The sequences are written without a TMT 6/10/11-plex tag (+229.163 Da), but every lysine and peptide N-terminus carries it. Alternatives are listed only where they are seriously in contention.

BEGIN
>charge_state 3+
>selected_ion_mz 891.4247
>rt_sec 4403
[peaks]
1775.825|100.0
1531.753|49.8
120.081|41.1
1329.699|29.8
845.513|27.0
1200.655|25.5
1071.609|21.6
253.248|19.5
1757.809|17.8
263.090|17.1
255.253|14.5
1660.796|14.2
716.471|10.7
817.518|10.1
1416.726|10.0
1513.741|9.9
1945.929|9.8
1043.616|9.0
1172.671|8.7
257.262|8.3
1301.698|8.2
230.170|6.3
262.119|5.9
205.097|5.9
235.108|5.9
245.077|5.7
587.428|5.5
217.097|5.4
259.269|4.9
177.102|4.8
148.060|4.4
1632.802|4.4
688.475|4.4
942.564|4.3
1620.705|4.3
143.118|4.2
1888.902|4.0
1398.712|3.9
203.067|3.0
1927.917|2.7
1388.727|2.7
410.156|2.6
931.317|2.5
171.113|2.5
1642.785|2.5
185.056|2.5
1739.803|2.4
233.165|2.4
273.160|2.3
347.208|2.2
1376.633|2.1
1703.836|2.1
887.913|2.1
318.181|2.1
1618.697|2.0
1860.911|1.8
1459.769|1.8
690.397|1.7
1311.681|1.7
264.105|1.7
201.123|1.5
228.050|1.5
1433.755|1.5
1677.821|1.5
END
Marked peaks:
148.060  y1 +E
263.090  y2 +D
410.156  y3 +F
587.428  b1 +K
716.471  b2 +E
845.513  b3 +E
942.564  b4 +P
1071.609  b5 +E
1200.655  b6 +E
1329.699  b7 +E
1416.726  b8 +S
1531.753  b9 +D
1660.796  b10 +E
1775.825  b11 +D
1888.902  b12 +I
1945.929  b13 +G
245.077  y2-H2O
1311.681  b7-H2O
1398.712  b8-H2O
1513.741  b9-H2O
1642.785  b10-H2O
1757.809  b11-H2O
1927.917  b13-H2O
688.475  a2
817.518  a3
1043.616  a5
1301.698  a7
1388.727  a8
1632.802  a10
1860.911  a12
143.118  IG-CO internal
171.113  IG internal
177.102  GF-CO internal
185.056  SD-H2O internal
203.067  SD internal
205.097  GF internal
262.119  GFG internal
318.181  IGF internal
120.081  imm. F
230.170  tag ion
Interpretation: KEEPEEESDEDIGFGLFDE - 99%
Elemental formula: C111[13C]8H176N22[15N]2O45
Monoisotopic mass: 2671.2430 Da
Precursor mass error: +3.4 ppm
Share of listed intensity explained: 83%
Bond coverage: 16 of 18
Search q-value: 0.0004
Residues the ladder does not order: F14-L16

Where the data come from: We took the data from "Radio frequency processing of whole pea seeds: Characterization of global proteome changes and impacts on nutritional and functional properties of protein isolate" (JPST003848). Material from Lathyrus oleraceus subsp. oleraceus was analysed. Recorded for this sample: material: seed protein isolate. The enzyme used for digestion was trypsin. Instrument | Q Exactive.